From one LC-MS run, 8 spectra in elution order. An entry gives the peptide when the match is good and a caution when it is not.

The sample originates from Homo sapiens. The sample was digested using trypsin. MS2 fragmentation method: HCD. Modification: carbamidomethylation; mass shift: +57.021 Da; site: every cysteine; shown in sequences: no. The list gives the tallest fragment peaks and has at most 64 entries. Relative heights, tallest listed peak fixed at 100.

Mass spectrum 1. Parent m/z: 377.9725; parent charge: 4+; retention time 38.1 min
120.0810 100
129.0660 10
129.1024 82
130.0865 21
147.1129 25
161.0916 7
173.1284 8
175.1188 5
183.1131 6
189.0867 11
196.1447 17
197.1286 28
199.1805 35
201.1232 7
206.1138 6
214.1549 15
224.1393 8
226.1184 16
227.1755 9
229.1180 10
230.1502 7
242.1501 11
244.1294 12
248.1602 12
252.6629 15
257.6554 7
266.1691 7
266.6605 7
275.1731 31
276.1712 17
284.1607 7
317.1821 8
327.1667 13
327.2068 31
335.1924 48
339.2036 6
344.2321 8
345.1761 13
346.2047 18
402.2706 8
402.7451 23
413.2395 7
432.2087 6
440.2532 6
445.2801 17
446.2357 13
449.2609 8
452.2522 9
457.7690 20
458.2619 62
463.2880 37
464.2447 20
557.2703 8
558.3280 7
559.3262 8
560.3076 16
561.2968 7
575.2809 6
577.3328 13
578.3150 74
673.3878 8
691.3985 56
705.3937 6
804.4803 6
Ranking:
#1 FKTSLQILDKSTK (confidence 99%)
Peak assignments:
m/z 120.0810: imm(F)
m/z 129.1024: y1-H2O
m/z 130.0865: y1-NH3
m/z 147.1129: y1
m/z 161.0916: int. TS-CO
m/z 173.1284: int. SL-CO
m/z 183.1131: int. SL-H2O
m/z 189.0867: int. TS
m/z 199.1805: int. IL-CO
m/z 201.1232: int. SL
m/z 214.1549: int. LQ-CO
m/z 227.1755: int. IL
m/z 229.1180: int. LD
m/z 230.1502: y2-H2O
m/z 242.1501: int. LQ
m/z 244.1294: int. DK
m/z 248.1602: y2
m/z 276.1712: b2
m/z 317.1821: y3-H2O
m/z 335.1924: y3
m/z 346.2047: y6++
m/z 402.7451: y7++
m/z 432.2087: int. DKST
m/z 445.2801: y4-H2O
m/z 446.2357: b4-H2O
m/z 457.7690: b8-NH3++
m/z 458.2619: y8-NH3++
m/z 463.2880: y4
m/z 559.3262: b5-H2O
m/z 560.3076: b5-NH3
m/z 577.3328: b5
m/z 578.3150: y5
m/z 673.3878: y6-H2O
m/z 691.3985: y6
m/z 705.3937: b6
m/z 804.4803: y7

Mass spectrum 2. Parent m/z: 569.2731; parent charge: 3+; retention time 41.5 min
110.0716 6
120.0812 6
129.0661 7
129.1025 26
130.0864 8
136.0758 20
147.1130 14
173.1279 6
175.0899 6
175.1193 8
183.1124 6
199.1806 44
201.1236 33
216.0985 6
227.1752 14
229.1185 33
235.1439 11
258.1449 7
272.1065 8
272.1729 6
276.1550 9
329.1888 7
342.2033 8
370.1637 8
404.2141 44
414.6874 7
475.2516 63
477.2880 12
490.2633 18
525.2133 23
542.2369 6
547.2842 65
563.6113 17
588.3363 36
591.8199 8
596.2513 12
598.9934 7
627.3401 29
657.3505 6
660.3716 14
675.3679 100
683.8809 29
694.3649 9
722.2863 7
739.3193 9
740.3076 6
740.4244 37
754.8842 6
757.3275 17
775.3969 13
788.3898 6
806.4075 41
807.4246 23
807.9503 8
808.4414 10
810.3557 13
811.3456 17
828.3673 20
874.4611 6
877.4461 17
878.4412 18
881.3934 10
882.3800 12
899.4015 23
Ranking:
#1 QPMNAASGAAMSLAGAEK as its M+1 isotope (confidence 90%)
Peak assignments:
m/z 129.0661: int. GA
m/z 129.1025: y1-H2O
m/z 130.0864: y1-NH3
m/z 147.1130: y1
m/z 173.1279: int. SL-CO
m/z 183.1124: int. SL-H2O
m/z 201.1236: int. SL
m/z 216.0985: int. ASG
m/z 258.1449: y2-H2O
m/z 276.1550: y2
m/z 404.2141: y4
m/z 475.2516: y5
m/z 525.2133: b5-NH3
m/z 542.2369: b5
m/z 588.3363: y6
m/z 596.2513: b6-NH3
m/z 657.3505: y7-H2O
m/z 675.3679: y7
m/z 739.3193: b8-H2O
m/z 740.3076: b8-NH3
m/z 757.3275: b8
m/z 788.3898: y8-H2O
m/z 806.4075: y8
m/z 810.3557: b9-H2O
m/z 811.3456: b9-NH3
m/z 828.3673: b9
m/z 877.4461: y9
m/z 881.3934: b10-H2O
m/z 882.3800: b10-NH3
m/z 899.4015: b10

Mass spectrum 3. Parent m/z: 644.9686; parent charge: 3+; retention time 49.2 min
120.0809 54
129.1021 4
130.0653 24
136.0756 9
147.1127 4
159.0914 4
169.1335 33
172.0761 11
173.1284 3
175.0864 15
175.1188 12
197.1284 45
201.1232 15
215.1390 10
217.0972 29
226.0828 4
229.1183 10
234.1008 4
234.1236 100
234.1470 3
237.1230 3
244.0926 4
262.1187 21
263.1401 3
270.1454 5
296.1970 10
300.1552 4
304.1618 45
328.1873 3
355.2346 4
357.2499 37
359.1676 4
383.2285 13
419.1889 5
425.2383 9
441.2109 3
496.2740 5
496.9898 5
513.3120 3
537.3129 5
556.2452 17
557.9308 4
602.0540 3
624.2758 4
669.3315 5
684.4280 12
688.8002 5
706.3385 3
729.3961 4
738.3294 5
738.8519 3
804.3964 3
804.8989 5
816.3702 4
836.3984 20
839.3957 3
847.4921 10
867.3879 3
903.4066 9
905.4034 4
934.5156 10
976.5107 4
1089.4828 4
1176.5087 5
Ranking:
#1 NFPVVEASWSM(+15.99)LHDER (confidence 99%)
Peak assignments:
m/z 120.0809: imm(F)
m/z 159.0914: imm(W)
m/z 169.1335: int. PV-CO
m/z 175.1188: y1
m/z 197.1284: int. PV
m/z 201.1232: int. VE-CO
m/z 229.1183: int. VE
m/z 234.1236: a2
m/z 262.1187: b2
m/z 296.1970: int. PVV
m/z 300.1552: int. VEA
m/z 304.1618: y2
m/z 328.1873: int. VVE
m/z 359.1676: b3
m/z 419.1889: y3
m/z 425.2383: int. PVVE
m/z 441.2109: b4-NH3
m/z 496.2740: int. PVVEA
m/z 556.2452: y4
m/z 557.9308: y14+++
m/z 624.2758: y10++
m/z 669.3315: y5
m/z 688.8002: y11++
m/z 706.3385: y12-CH4SO++
m/z 738.3294: y12++
m/z 804.3964: y14-CH4SO++
m/z 804.8989: y14-CH4SO++ 13C
m/z 816.3702: y6
m/z 836.3984: y14++
m/z 839.3957: y7-CH4SO
m/z 903.4066: y7
m/z 1089.4828: y8
m/z 1176.5087: y9

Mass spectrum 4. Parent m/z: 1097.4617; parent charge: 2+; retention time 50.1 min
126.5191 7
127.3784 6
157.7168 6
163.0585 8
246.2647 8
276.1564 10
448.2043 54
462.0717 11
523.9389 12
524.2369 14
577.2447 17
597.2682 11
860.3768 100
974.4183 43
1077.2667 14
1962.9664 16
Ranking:
#1 EQSTLESEEWNPWEGDEK as its M+1 isotope (confidence 45%)
#2 EQ(+0.98)STLESEEWNPWEGDEK (confidence 40%)
Peak assignments under the best match:
m/z 276.1564: y2
m/z 448.2043: y4
m/z 577.2447: y5
m/z 860.3768: y7
m/z 974.4183: y8

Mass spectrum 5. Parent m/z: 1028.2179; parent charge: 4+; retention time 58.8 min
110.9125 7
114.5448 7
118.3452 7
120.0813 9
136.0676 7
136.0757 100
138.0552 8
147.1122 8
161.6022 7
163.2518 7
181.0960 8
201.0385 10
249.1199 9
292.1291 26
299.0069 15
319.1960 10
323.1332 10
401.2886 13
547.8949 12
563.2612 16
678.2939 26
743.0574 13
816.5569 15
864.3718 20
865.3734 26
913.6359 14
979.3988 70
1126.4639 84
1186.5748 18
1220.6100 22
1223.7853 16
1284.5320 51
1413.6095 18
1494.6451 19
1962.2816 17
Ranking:
#1 HIQQYHMEDSEIKGEVLYLGYYQSAFDWDDETAK as its M+1 isotope (confidence 50%)
#2 HIQQ(+0.98)YHMEDSEIKGEVLYLGYYQSAFDWDDETAK (confidence 5%)
Peak assignments under the best match:
m/z 120.0813: imm(F)
m/z 136.0757: imm(Y)
m/z 147.1122: y1
m/z 292.1291: int. QY
m/z 319.1960: y3
m/z 563.2612: y5
m/z 678.2939: y6
m/z 864.3718: y7
m/z 865.3734: y7 13C
m/z 979.3988: y8
m/z 1126.4639: y9
m/z 1284.5320: y11

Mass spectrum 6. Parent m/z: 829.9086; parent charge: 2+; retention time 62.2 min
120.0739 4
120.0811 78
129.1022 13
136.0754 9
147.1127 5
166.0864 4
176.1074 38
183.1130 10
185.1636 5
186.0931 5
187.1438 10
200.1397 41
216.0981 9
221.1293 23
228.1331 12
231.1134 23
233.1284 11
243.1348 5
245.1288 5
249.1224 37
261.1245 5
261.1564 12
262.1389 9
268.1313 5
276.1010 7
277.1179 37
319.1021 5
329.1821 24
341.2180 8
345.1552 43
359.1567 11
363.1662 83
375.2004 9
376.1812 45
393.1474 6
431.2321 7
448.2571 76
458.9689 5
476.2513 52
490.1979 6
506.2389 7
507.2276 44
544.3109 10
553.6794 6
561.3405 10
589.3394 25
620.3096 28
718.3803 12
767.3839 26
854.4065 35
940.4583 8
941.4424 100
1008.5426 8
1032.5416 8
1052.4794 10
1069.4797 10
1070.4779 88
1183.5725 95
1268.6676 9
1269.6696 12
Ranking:
#1 FTNILESSFLMN(+0.98)NK (confidence 70%)
#2 FTNILESSFLMNN(+0.98)K (confidence 25%)
Peak assignments under the best match:
m/z 120.0811: imm(F)
m/z 129.1022: y1-H2O
m/z 147.1127: y1
m/z 200.1397: int. NI-CO
m/z 216.0981: int. TN
m/z 221.1293: a2
m/z 228.1331: int. NI
m/z 231.1134: b2-H2O
m/z 243.1348: int. LE
m/z 249.1224: b2
m/z 261.1564: y2
m/z 329.1821: int. TNI
m/z 341.2180: int. NIL
m/z 345.1552: b3-H2O
m/z 359.1567: y3-NH3
m/z 363.1662: b3
m/z 376.1812: y3
m/z 448.2571: a4
m/z 476.2513: b4
m/z 490.1979: y4-NH3
m/z 507.2276: y4
m/z 561.3405: a5
m/z 589.3394: b5
m/z 620.3096: y5
m/z 718.3803: b6
m/z 767.3839: y6
m/z 854.4065: y7
m/z 941.4424: y8
m/z 1052.4794: y9-H2O
m/z 1070.4779: y9
m/z 1183.5725: y10

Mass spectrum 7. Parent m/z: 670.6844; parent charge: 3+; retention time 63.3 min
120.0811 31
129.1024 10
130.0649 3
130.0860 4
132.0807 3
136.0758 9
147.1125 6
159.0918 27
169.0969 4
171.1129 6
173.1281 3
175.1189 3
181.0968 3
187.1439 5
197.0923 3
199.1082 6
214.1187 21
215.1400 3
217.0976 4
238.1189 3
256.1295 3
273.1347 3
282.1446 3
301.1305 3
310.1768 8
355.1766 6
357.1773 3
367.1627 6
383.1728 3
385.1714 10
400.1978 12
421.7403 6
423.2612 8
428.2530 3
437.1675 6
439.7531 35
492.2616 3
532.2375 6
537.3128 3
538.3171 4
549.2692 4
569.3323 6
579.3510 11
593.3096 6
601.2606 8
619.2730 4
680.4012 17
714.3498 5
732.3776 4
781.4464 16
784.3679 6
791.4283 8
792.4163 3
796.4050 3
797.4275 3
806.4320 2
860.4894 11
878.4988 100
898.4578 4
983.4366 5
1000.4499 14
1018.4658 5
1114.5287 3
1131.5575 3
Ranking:
#1 VNWPGTEFSLPTTGVLYK as its M+1 isotope (confidence 90%)
Peak assignments:
m/z 120.0811: imm(F)
m/z 129.1024: y1-H2O
m/z 130.0860: y1-NH3
m/z 136.0758: imm(Y)
m/z 147.1125: y1
m/z 159.0918: imm(W)
m/z 171.1129: int. PT-CO
m/z 181.0968: int. PT-H2O
m/z 197.0923: b2-NH3
m/z 199.1082: int. PT
m/z 214.1187: b2
m/z 238.1189: int. PGT-H2O
m/z 256.1295: int. PGT
m/z 273.1347: int. NW-CO
m/z 301.1305: int. NW
m/z 310.1768: y2
m/z 357.1773: int. PTTG
m/z 383.1728: b3-NH3
m/z 385.1714: int. PGTE
m/z 400.1978: b3
m/z 423.2612: y3
m/z 439.7531: y8++
m/z 532.2375: int. PGTEF
m/z 569.3323: int. PTTGVL
m/z 579.3510: y5
m/z 619.2730: int. PGTEFS
m/z 680.4012: y6
m/z 781.4464: y7
m/z 784.3679: b7
m/z 860.4894: y8-H2O
m/z 878.4988: y8
m/z 1000.4499: b9-H2O
m/z 1018.4658: b9
m/z 1114.5287: b10-NH3
m/z 1131.5575: b10

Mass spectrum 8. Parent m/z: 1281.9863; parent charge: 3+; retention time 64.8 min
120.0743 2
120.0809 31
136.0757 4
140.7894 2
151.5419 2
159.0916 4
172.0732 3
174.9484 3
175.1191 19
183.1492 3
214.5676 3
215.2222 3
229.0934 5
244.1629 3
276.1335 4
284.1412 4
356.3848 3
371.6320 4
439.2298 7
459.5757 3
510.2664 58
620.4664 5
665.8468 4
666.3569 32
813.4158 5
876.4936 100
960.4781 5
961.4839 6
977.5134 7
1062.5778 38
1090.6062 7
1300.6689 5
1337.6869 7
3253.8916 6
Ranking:
#1 NGGFVELLFIIYDSPWINDVDVFQWPLGVATYR (confidence 90%)
Peak assignments:
m/z 120.0809: imm(F)
m/z 136.0757: imm(Y)
m/z 159.0916: imm(W)
m/z 172.0732: b2
m/z 175.1191: y1
m/z 229.0934: b3
m/z 276.1335: int. FQ
m/z 284.1412: int. PW
m/z 439.2298: y3
m/z 510.2664: y4
m/z 666.3569: y6
m/z 813.4158: b8-NH3
m/z 876.4936: y8
m/z 960.4781: b9-NH3
m/z 961.4839: b9-NH3 13C
m/z 977.5134: b9
m/z 1062.5778: y9
m/z 1090.6062: b10
m/z 1337.6869: y11